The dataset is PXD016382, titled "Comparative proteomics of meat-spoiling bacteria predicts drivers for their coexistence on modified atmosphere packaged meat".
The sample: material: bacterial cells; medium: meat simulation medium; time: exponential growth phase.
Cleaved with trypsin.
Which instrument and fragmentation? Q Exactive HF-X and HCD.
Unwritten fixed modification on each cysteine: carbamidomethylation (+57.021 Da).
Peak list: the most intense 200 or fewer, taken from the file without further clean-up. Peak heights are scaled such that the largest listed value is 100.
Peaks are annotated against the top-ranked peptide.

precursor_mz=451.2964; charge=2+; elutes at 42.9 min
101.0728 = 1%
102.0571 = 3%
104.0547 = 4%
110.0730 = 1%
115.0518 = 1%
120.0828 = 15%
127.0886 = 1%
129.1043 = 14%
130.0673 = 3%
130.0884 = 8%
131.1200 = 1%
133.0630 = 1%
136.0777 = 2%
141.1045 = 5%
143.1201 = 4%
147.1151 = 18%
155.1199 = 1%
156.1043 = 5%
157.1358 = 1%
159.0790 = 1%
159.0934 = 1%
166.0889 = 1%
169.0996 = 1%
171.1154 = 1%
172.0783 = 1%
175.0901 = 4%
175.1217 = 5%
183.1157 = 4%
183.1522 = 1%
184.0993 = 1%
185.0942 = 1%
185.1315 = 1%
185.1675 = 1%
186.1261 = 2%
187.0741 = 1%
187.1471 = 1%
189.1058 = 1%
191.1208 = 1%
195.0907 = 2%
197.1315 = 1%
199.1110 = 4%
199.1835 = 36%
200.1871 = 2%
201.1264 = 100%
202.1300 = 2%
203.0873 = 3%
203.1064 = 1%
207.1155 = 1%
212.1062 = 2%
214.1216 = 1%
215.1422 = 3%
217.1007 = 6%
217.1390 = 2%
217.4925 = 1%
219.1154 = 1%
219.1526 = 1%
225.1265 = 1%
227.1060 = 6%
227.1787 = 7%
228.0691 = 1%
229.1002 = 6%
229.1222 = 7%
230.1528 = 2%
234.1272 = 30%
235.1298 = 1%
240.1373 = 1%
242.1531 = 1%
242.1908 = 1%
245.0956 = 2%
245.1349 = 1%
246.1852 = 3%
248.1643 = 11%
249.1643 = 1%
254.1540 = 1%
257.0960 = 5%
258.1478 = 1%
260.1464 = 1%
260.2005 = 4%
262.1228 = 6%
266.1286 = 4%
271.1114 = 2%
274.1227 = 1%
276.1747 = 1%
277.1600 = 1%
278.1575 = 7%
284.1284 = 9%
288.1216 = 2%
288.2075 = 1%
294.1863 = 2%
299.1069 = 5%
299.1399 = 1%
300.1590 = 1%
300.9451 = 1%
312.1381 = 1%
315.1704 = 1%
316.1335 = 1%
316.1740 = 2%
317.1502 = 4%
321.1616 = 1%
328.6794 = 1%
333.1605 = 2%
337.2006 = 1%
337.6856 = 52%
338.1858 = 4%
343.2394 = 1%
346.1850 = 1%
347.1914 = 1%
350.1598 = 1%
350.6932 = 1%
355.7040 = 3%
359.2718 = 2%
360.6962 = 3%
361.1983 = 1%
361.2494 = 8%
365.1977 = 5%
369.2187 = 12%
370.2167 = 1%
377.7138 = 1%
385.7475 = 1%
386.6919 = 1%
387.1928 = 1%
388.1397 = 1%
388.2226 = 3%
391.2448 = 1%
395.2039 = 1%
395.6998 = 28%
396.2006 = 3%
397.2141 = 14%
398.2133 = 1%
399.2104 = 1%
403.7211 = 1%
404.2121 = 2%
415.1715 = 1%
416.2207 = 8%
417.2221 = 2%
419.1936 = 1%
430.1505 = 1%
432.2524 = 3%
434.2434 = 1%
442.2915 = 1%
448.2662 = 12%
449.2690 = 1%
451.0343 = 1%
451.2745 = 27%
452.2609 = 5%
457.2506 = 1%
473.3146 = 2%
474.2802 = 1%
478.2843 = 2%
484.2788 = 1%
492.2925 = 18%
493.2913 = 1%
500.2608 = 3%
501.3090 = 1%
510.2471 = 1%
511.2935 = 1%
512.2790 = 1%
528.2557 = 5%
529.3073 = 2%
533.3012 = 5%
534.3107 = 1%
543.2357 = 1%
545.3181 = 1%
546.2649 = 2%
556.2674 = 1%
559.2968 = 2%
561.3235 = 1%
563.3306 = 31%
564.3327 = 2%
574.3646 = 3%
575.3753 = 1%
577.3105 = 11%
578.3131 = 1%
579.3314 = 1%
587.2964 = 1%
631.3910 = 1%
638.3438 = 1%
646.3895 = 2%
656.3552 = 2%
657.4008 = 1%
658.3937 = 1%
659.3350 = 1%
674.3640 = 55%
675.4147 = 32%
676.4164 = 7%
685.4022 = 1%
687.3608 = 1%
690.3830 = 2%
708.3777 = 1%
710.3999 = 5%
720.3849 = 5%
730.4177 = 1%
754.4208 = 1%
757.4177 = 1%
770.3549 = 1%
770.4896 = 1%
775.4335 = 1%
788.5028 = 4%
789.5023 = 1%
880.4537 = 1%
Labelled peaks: y(1) +K 147.12; y(2) +L 260.20; y(3) +V 359.27; y(4) +N 473.31; y(5) +T 574.36; y(6) +T 675.41; y(7) +I 788.50; b(2) +LI 227.18; y(1)-H2O 129.10; y(1)-NH3 130.09; y(2)-H2O 242.19; y(6)-H2O 657.40; y(6)-NH3 658.39; y(7)-H2O 770.49; y(7)-H2O++ 385.75; a(2) 199.18; p-H2O++ 442.29; a(2) isotope 200.19; y(6) isotope 676.42; y(7) isotope 789.50
Best candidate: LITTNVLK (very strong, 99%)
Precursor error: +15.3 ppm; Explained intensity: 17%; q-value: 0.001; Neutral mass: 900.578 Da
Probably co-isolated: DIPEGIMK, 2+, precursor 451.74. Ions: b(2) 229.12; y(2) 278.16; y(3) 391.24; y(4) 448.27; y(5) 577.31; y(6) 674.36